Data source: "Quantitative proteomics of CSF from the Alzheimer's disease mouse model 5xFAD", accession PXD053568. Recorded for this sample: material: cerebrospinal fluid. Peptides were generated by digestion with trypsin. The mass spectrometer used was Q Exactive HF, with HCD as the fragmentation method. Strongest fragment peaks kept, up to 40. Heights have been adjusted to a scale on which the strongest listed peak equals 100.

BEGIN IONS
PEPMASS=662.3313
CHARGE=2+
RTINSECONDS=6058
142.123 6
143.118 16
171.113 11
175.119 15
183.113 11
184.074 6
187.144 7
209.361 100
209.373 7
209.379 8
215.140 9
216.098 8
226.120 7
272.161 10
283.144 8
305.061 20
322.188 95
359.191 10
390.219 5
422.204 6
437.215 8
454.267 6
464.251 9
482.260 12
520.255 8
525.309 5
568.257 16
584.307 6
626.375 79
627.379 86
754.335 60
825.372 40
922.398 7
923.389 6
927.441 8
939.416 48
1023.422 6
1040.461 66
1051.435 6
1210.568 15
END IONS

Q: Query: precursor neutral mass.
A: First m/z − 1.00728, then × 2: 1322.648 Da.

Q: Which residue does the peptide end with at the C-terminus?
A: Arginine [R].

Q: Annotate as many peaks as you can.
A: 175.119 = y1; 322.188 = y2; 437.215 = y3; 568.257 = y4; 754.335 = y5; 825.372 = y6; 939.416 = y7; 1040.461 = y8; 1210.568 = y10; 171.113 = b2; 922.398 = y7-NH3; 482.260 = b5-NH3; 143.118 = a2; 187.144 = IT-CO internal; 215.140 = IT internal; 216.098 = TN internal; 272.161 = GIT internal

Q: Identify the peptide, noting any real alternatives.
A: LGITNAWMDFR (0.99)

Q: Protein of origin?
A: Inter-alpha-trypsin inhibitor heavy chain H3 (Itih3, Q61704), residues 711 to 721.

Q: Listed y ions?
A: y1, y2, y3, y4, y5, y6, y7, y8 and y10.

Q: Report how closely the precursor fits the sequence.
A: With a calculated m/z of 662.3293, the error comes to +2.9 ppm.